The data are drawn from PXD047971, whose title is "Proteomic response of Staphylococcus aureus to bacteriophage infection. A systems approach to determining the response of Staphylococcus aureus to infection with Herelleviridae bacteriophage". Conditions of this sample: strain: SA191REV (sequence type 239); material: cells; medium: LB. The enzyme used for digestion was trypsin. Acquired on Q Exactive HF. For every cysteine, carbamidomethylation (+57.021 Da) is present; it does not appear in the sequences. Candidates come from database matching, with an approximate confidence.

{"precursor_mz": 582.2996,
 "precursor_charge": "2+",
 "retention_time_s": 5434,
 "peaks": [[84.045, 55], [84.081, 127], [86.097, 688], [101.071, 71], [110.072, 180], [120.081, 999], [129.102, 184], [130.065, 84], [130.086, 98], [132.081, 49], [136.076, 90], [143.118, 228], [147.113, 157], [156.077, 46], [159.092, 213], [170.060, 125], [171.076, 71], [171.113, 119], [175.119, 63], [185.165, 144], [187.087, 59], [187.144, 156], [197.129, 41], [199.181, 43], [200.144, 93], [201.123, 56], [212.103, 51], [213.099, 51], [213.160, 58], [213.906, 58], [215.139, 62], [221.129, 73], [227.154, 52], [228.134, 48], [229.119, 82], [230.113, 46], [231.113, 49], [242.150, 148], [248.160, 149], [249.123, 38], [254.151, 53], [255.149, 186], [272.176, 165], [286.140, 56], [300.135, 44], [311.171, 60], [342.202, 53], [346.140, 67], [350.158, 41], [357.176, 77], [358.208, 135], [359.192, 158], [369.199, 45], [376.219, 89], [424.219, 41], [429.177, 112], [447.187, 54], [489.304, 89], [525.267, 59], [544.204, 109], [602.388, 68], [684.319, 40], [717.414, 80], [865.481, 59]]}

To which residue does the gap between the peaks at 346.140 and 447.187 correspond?
For a gap of 101.047, the match is threonine (T), with residue mass 101.048.

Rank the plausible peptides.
{"[Gln->pyro-Glu]-QSFTDLIQTK": 0.99}

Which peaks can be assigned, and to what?
84.045	a1
84.081	immonium K-NH3
86.097	immonium L/I
101.071	immonium Q
120.081	immonium F
129.102	y1-H2O
130.086	y1-NH3
147.113	y1
171.076	a2
201.123	internal-DL-CO
212.103	internal-QT-H2O
221.129	internal-FT-CO
229.119	internal-DL
230.113	internal-QT
231.113	internal-FT-H2O
242.150	internal-IQ
248.160	y2
249.123	internal-FT
342.202	internal-DLI
346.140	b3
358.208	y3-H2O
359.192	y3-NH3
376.219	y3
429.177	b4-H2O
447.187	b4
489.304	y4
544.204	b5-H2O
602.388	y5
717.414	y6

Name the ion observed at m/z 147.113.
Peak at m/z 147.113, assigned y1: the last residue (K), charge 1+.